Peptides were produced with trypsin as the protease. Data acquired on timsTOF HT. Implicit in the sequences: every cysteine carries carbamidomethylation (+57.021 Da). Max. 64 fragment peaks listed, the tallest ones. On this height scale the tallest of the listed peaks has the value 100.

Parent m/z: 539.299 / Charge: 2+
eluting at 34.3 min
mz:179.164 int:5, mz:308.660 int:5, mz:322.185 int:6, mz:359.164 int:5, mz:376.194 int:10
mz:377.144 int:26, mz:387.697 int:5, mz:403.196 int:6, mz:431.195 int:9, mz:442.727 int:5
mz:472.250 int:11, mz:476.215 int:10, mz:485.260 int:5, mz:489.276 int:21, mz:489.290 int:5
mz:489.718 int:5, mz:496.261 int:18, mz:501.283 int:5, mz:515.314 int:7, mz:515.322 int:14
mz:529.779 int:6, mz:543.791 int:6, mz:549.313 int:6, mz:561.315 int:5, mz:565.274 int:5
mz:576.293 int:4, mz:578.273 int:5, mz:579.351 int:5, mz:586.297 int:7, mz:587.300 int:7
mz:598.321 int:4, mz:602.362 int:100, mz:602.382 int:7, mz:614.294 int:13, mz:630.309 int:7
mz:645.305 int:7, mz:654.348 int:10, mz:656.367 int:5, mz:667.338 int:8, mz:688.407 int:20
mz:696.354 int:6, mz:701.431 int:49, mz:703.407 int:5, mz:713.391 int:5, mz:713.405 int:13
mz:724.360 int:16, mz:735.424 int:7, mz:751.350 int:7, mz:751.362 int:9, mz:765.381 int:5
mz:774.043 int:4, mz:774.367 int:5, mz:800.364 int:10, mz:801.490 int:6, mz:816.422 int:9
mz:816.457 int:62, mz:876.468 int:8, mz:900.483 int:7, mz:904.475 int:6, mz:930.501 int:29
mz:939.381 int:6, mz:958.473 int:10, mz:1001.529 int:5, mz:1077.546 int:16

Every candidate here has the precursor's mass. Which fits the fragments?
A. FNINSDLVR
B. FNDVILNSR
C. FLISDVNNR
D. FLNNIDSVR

Selected: B, FNDVILNSR.

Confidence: 90%
Assignments: 376.19 = y3+ +NSR, 489.28 = y4+ +L, 602.36 = y5+ +I, 701.43 = y6+ +V, 816.46 = y7+ +D, 930.50 = y8+ +N, 377.14 = b3+ +FND, 476.22 = b4+ +V, 816.42 = b7+ +ILN, 359.16 = y3-NH3+, 472.25 = y4-NH3+